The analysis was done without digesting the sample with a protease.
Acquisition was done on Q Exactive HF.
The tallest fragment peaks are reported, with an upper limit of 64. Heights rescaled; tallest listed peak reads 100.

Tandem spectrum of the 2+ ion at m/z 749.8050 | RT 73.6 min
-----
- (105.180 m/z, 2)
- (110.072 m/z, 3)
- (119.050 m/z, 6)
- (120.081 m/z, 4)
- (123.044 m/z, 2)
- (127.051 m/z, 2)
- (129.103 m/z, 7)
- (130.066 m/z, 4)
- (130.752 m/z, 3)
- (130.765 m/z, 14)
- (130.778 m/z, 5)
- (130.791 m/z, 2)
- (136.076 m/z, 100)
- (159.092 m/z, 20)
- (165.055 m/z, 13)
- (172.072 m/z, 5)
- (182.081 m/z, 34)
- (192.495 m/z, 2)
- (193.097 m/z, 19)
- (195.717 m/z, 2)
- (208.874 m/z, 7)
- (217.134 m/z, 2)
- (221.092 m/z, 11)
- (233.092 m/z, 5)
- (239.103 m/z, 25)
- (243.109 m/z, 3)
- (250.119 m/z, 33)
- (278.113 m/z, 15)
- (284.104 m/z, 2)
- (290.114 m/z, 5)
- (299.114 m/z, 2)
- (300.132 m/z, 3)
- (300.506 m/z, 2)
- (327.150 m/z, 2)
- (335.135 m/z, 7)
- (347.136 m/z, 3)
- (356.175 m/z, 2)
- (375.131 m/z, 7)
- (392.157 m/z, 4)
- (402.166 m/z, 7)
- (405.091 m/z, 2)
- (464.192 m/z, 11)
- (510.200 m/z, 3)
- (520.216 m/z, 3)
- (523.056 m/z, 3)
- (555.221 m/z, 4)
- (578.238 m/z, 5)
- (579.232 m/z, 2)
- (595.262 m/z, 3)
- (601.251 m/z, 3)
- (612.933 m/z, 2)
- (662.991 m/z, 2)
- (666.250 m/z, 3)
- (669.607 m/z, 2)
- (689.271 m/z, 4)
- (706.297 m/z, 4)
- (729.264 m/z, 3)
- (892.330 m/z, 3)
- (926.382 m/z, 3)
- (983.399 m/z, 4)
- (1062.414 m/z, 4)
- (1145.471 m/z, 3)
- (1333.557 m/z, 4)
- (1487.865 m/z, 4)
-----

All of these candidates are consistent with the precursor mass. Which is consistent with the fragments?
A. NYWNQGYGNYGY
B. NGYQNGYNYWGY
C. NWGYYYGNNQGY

Candidate A, NYWNQGYGNYGY. Matched b and y fragment ions: 9 for A, 4 for B and 2 for C.

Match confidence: 99%
Fragment assignments:
| m/z | ion |
|---|---|
| 136.076 | imm(Y) |
| 182.081 | y1 |
| 250.119 | a2 |
| 239.103 | y2 |
| 159.092 | imm(W) |
| 278.113 | b2 |
| 464.192 | b3 |
| 221.092 | y2-H2O |
| 402.166 | y3 |
| 335.135 | int YGN |
| 172.072 | int GN |
| 578.238 | b4 |
| 706.297 | b5 |
| 689.271 | b5-NH3 |
| 983.399 | b8 |
| 392.157 | int GYGN |
| 926.382 | b7 |
| 243.109 | int NQ |
| 300.132 | int NQG |